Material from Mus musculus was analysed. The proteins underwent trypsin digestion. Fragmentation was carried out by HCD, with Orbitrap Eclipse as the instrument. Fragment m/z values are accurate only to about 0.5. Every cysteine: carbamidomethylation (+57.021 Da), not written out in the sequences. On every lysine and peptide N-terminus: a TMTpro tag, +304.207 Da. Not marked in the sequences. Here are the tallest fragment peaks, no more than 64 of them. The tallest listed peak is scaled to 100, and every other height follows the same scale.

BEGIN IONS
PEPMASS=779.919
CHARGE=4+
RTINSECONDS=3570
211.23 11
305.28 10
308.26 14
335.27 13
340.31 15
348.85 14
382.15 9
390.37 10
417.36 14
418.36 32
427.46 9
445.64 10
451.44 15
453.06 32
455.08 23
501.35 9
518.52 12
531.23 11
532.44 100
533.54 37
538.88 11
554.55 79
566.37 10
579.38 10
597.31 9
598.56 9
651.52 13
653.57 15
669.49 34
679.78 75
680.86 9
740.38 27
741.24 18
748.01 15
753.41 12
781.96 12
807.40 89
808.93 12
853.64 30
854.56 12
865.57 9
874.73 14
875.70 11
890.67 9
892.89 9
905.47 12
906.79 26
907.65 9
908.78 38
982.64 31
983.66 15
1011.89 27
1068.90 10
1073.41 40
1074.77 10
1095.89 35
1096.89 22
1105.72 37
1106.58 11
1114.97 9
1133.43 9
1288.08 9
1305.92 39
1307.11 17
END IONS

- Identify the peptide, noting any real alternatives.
  1. LNFQTPGM[Oxidation]ASHPPIPILELADHIER | 98%

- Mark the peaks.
  390.37 -> a1+, 417.36 -> y3+, 418.36 -> b1+, 427.46 -> y7++, 532.44 -> b2+, 533.54 -> b2+ iso1, 554.55 -> y4+, 651.52 -> a3+ or y5-H2O+, 653.57 -> y11++, 669.49 -> y5+, 679.78 -> b3+, 680.86 -> b3+ iso1, 740.38 -> y6+, 807.40 -> y14++, 853.64 -> y7+, 854.56 -> y7+ iso1, 890.67 -> b5-H2O+, 906.79 -> b14++, 908.78 -> b5+, 982.64 -> y8+, 983.66 -> y8+ iso1, 1011.89 -> b16++, 1095.89 -> y9+, 1096.89 -> y9+ iso1, 1305.92 -> y11+, 1307.11 -> y11+ iso1